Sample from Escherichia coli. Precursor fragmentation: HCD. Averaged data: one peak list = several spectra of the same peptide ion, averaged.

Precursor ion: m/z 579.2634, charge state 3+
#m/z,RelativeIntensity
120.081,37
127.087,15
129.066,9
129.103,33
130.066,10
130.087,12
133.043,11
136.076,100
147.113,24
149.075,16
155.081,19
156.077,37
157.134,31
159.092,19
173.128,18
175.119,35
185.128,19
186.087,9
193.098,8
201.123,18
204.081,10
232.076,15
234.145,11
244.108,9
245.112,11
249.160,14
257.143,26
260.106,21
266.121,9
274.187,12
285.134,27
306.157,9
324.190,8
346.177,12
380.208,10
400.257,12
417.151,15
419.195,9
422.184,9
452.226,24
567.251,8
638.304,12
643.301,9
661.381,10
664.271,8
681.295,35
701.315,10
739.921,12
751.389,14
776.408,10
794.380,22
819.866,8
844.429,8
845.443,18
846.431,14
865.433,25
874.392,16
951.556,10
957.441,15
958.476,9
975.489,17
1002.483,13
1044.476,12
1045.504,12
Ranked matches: {"PGYQC(cam)QHNLNYWR": 0.99}
Chemical formula: C77H106N24O21S | Calculated mass: 1734.7685 Da | Explained intensity: 27% | Protein match: Heme chaperone HemW (hemW, P52062) | Protein positions: 244-256 | Species: Escherichia coli | Order not fixed by the main ion series: Y3-Q6, N10-W12
Annotation:
| m/z | ion |
|---|---|
| 175.119 | y1 +R |
| 638.304 | y4 +NYW |
| 751.389 | y5 +L |
| 865.433 | y6 +N |
| 1002.483 | y7 +H |
| 819.866 | y12^2 |
| 155.081 | b2 +PG |
| 701.315 | y10-NH3^2 |
| 127.087 | a2 |
| 417.151 | int. QC(cam)Q |
| 133.043 | imm. C(cam) |
| 136.076 | imm. Y |
| 159.092 | imm. W |